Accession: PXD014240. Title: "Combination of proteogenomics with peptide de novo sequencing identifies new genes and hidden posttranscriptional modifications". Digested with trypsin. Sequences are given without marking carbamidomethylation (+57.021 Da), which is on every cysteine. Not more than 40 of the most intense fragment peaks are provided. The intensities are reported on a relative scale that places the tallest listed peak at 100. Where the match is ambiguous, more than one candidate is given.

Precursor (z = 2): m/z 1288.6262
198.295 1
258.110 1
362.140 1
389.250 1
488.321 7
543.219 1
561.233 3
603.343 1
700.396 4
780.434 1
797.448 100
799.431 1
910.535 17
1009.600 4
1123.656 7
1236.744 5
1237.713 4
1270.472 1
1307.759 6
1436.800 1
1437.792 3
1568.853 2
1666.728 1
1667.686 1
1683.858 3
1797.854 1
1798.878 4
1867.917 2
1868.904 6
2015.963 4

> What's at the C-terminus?
Arginine (R)

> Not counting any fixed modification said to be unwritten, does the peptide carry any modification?
No reportable modification.

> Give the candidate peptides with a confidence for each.
TMEQAFADDMEALNVLPPDVITR
How sure: confident

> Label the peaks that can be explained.
int(EQ) at 258.110, b3 at 362.140, y3 at 389.250, y4 at 488.321, b5-H2O at 543.219, b5 at 561.233, y5 at 603.343, y6 at 700.396, y7-NH3 at 780.434, y7 at 797.448, y8 at 910.535, y9 at 1009.600, y10 at 1123.656, y11 at 1236.744, y12 at 1307.759, y13 at 1436.800, b15 at 1666.728

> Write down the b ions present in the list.
b3, b5 and b15.

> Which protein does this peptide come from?
cysteine--tRNA ligase (SMACR_03362, A0A8S8ZV43), residues 264 to 286.

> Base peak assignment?
The signal at m/z 797.448 corresponds to y7, namely the last 7 residues (PPDVITR), charge 1+.

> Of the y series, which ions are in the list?
y3, y4, y5, y6, y7, y8, y9, y10, y11, y12 and y13.